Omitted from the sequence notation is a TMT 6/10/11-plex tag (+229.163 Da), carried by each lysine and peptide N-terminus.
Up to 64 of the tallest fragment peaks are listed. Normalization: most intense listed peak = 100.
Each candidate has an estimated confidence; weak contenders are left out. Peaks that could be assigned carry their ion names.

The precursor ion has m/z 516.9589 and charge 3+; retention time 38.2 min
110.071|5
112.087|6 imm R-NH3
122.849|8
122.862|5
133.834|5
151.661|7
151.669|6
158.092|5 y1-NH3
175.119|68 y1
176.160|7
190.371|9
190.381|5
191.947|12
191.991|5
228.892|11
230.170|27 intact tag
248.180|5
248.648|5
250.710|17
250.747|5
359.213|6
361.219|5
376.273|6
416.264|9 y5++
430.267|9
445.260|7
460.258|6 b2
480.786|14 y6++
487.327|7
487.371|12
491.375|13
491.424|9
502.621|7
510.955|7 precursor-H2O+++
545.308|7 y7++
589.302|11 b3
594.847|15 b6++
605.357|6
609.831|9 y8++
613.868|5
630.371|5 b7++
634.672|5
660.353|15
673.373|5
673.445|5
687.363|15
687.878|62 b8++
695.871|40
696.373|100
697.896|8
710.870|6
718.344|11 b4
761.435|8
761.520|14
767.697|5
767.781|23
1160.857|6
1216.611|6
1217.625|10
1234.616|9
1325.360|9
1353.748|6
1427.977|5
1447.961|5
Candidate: TEEELKADR (prob. 99%)
Modified residues: only the fixed ones
Elemental formula: C60[13C]8H115N15[15N]2O23
Theoretical neutral mass: 1547.8561 Da
Explained intensity: 34%
Backbone bonds with an ion: 7 of 8
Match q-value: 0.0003
Protein match: Glutamate--tRNA ligase (gltX, A0AAP8IY40)
Residues: 112-120
Taxon: Lacticaseibacillus rhamnosus
Observed mass: 1547.855 Da
Residues whose order the peaks leave open: L5-K6

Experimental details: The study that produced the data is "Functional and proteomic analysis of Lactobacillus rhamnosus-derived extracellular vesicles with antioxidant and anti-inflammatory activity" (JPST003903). The origin of the sample is Lacticaseibacillus rhamnosus. Sample conditions: strain: BS-Pro-8 (KCTC 15876BP); material: bacterial vesicles (extracellular vesicles and cell-derived vesicles, pooled); method: TMT 6-plex, nano-LC C18, Orbitrap Exploris 480; tmt channels: extracellular vesicles and cell-derived vesicles. The proteins underwent trypsin digestion. MS2 fragmentation method: HCD.